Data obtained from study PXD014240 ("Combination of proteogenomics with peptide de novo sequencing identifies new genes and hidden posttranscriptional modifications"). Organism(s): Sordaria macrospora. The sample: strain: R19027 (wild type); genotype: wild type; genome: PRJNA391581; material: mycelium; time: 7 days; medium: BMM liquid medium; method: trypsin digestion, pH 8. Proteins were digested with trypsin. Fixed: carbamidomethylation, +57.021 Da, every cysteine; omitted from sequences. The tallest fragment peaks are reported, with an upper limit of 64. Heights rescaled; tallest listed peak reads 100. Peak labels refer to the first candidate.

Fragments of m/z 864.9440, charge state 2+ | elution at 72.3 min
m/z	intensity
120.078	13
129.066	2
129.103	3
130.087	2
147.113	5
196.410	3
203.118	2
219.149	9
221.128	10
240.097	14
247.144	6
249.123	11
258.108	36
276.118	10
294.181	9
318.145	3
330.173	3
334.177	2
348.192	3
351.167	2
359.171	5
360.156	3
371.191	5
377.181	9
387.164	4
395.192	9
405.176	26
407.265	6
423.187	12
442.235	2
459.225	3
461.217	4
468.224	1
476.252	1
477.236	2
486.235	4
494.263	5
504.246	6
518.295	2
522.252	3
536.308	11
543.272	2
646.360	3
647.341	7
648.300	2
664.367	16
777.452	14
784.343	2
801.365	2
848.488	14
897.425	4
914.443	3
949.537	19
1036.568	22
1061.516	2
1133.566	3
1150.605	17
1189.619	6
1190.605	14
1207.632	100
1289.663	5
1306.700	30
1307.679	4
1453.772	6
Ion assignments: 147.113 y1 +K; 294.181 y2 +F; 407.265 y3 +L; 536.308 y4 +E; 664.367 y5 +Q; 777.452 y6 +I; 848.488 y7 +A; 949.537 y8 +T; 1036.568 y9 +S; 1150.605 y10 +N; 1207.632 y11 +G; 1306.700 y12 +V; 1453.772 y13 +F; 276.118 b3 +SST; 423.187 b4 +F; 522.252 b5 +V; 129.103 y1-H2O; 130.087 y1-NH3; 518.295 y4-H2O; 646.360 y5-H2O; 647.341 y5-NH3; 1189.619 y11-H2O; 1190.605 y11-NH3; 1289.663 y12-NH3; 258.108 b3-H2O; 405.176 b4-H2O; 504.246 b5-H2O; 395.192 a4; 494.263 a5; 219.149 int(FV-CO); 221.128 int(TF-CO); 247.144 int(FV); 249.123 int(TF); 348.192 int(TFV); 371.191 int(IQE)
Peptide matches:
1. SSTFVGNSTAIQELFK, probability 0.99
Theoretical neutral mass: 1727.8730 Da | Precursor mass error: +0.2 ppm | Matched intensity: 81% | Bonds covered: 13 of 15 | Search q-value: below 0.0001 | Measured neutral mass: 1727.873 Da | Order not fixed by the main ion series: S1-T3